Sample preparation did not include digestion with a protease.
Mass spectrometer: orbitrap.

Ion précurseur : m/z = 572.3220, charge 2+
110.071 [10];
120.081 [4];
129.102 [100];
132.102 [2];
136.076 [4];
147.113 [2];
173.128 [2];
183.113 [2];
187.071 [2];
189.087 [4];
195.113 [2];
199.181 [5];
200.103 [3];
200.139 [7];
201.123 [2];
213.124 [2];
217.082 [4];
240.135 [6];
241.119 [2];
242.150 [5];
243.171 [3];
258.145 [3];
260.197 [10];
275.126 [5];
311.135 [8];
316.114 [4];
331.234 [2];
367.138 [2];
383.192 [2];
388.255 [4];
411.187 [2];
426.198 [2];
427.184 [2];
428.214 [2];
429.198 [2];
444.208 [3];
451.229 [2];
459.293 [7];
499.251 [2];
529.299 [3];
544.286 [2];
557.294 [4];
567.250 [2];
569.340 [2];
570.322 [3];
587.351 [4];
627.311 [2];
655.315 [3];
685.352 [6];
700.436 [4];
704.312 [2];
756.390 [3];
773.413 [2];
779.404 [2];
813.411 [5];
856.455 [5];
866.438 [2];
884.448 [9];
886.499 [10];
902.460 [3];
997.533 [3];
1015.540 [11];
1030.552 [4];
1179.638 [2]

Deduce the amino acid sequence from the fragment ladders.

From precursor m/z 572.3220 and charge 2+, the neutral mass comes to 1142.629 Da.

Here is the y series, read from the C-terminus and starting from water plus a proton (19.018):
y1 132.102: +113.084 = L/I
y2 260.197: +128.095 = K
y3 331.234: +71.037 = A
y4 388.255: +57.021 = G
y5 459.293: +71.038 = A
y6 587.351: +128.058 = Q
y7 700.436: +113.085 = L/I
y? 886.499: +186.063 = perhaps W, or A + D, or E + G (order unknown)
y? 1015.540: +129.041 = E
Last y -> MH+ (whole peptide): 128.10 = K

b series (read from the N-terminus; start 1.007, a proton):
b2 258.145: +257.138 = perhaps E + K, or R + T (order unknown)
b? 444.208: +186.063 = perhaps W, or A + D, or E + G (order unknown)
b? 557.294: +113.086 = L/I
b? 685.352: +128.058 = Q
b? 756.390: +71.038 = A
b? 813.411: +57.021 = G
b? 884.448: +71.037 = A
Gap from the last b ion to MH+ - H2O: 241.18 = perhaps K + L/I (order unknown)

From these steps alone: KE(186.063 Da)LQAGAKL. Read L as L or I.

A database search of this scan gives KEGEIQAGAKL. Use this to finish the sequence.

GE weighs 186.064, for the gap of 186.063.
The peptide's calculated mass is 1142.630 Da.

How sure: 99%
Ions assigned: 1015.540 -> y(10); 260.197 -> y(2); 886.499 -> y(9); 884.448 -> b(9); 459.293 -> y(5); 240.135 -> b(2)-18; 685.352 -> b(6); 856.455 -> a(9); 813.411 -> b(8); 388.255 -> y(4); 700.436 -> y(7); 316.114 -> EGE internal; 557.294 -> b(5); 587.351 -> y(6); 756.390 -> b(7); 243.171 -> y(2)-17; 529.299 -> a(5); 200.103 -> AGA internal; 997.533 -> y(10)-18; 570.322 -> y(6)-17; 258.145 -> b(2); 444.208 -> b(4); 426.198 -> b(4)-18; 132.102 -> y(1); 331.234 -> y(3); 428.214 -> GEIQ internal; 427.184 -> b(4)-17; 866.438 -> b(9)-18; 241.119 -> b(2)-17; 429.198 -> EGEI internal